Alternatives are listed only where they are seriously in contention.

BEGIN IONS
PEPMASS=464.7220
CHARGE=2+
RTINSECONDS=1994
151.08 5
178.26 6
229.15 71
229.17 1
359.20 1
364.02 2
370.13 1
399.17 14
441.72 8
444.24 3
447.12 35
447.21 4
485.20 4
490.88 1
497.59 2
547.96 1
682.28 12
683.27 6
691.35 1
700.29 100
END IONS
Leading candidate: NPSGESQPL
Confidence: good
Modified residues: none
Elemental formula: C38H61N11O16
Calculated monoisotopic mass: 927.4298 Da
Intensity explained: 71%
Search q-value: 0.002
From protein: Fibronectin (FN1, P02751)
Protein positions: 1707-1715
Observed mass: 927.429 Da
Fragment annotation:
ion	m/z
y2	229.15
y4	444.24
b5	485.20
b7	700.29
b7-H2O	682.28
b7-NH3	683.27

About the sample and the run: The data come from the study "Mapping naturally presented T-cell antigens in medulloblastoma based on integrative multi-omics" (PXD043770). Biological source: Homo sapiens. Sample conditions: material: brain tumor tissue; clinical group: medulloblastoma; extract: HLA class I immunoprecipitation (W6/32). Was there a digestion step? No, the peptides were measured without protease treatment. The instrument in this experiment was Orbitrap Fusion Lumos; ions were fragmented by CID.